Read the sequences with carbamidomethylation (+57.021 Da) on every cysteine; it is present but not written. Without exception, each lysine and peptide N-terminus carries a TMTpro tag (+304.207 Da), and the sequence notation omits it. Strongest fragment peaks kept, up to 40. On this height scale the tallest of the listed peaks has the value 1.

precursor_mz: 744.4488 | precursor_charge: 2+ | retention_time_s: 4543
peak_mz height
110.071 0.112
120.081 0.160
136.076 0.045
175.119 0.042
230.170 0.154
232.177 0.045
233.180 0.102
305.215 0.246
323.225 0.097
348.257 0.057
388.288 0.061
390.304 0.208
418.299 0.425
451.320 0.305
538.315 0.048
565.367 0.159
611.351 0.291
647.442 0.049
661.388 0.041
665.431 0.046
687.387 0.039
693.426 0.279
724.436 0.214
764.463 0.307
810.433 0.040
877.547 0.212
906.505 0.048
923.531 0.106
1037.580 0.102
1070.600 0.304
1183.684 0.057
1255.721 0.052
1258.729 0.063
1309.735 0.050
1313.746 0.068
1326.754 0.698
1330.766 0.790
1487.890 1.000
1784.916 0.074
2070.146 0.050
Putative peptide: IFQALCK, very high
Cleavages seen: 6 of 6
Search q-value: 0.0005
Measured neutral mass: 1486.883 Da
Explained peaks: {"y1": 451.32, "y2": 611.35, "y3": 724.44, "y5": 923.53, "y6": 1070.60, "b1": 418.30, "b2": 565.37, "b3": 693.43, "b4": 764.46, "b5": 877.55, "b6": 1037.58, "y5-NH3": 906.51, "a1": 390.30, "a3": 665.43, "p": 1487.89, "Imm-F": 120.08, "cleaved tag": 305.22}

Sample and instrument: Taxonomy: Rattus norvegicus. Recorded for this sample: material: hippocampus; time: aged (70 weeks old at start); tmt mix: ethanol gavage and water gavage rats; fraction: 2. The digest was prepared with trypsin. Analysis was carried out on Q Exactive HF.